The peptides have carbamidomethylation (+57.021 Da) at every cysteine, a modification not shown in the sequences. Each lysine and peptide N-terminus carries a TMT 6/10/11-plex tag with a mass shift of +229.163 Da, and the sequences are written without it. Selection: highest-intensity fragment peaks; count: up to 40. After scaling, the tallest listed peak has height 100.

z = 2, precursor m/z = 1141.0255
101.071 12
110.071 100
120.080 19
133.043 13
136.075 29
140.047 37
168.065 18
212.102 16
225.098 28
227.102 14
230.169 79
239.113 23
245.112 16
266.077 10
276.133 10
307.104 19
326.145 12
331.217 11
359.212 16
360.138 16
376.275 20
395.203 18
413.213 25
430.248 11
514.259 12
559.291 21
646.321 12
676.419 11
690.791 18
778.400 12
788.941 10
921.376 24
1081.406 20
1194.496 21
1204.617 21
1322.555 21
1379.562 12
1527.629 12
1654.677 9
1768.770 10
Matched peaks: 413.213 (y4), 514.259 (y5), 359.212 (b1), 430.248 (b2), 559.291 (b3), 646.321 (b4), 921.376 (b6), 1081.406 (b7), 1194.496 (b8), 1322.555 (b9), 1379.562 (b10), 1654.677 (b12), 395.203 (y4-H2O), 331.217 (a1), 225.098 (internal-HS), 239.113 (internal-TH), 276.133 (internal-FQ), 326.145 (internal-THS), 101.071 (imm(Q)), 110.071 (imm(H)), 120.080 (imm(F)), 133.043 (imm(C(cam))), 230.169 (whole tag)
Call: EAESCDCIQGFQLTHSLG [50%]; EAESCDCLQGFQLTHSLG [50%]
The sequence fits with Ile and with Leu.
Observed mass: 2280.036 Da

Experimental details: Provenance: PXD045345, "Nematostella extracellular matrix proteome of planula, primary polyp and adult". Sample source (organism): Nematostella vectensis. The enzyme used for digestion was trypsin. Instrument | Q Exactive.